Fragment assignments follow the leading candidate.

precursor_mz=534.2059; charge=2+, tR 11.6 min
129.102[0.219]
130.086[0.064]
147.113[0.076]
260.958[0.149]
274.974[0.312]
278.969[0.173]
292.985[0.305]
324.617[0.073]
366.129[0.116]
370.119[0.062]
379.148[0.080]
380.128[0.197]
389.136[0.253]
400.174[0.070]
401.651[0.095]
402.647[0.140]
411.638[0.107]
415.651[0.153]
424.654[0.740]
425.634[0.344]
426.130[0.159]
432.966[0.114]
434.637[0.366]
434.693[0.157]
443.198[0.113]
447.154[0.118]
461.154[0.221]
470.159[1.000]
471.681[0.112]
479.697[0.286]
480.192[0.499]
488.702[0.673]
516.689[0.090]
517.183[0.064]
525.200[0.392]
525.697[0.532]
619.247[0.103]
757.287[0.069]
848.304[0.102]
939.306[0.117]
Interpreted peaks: 147.113 (y1), 619.247 (y5), 425.634 (b6++), 461.154 (b7++), 129.102 (y1-H2O), 130.086 (y1-NH3), 525.200 (precursor-H2O++), 525.697 (precursor-NH3++)
Matches: {"C[Carbamidomethyl]C[Carbamidomethyl]KHPEAK and a calcium ion in place of two protons (+37.947 Da), position not fixed by the fragments": 0.30}
Neutral mass: 1066.397 Da

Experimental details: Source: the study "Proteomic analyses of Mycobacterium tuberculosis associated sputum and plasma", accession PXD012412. Species listed for the study: Mycobacterium tuberculosis and Homo sapiens. The sample: extract: FASP tryptic digest. The sample was digested using trypsin. Acquired on Q Exactive with HCD.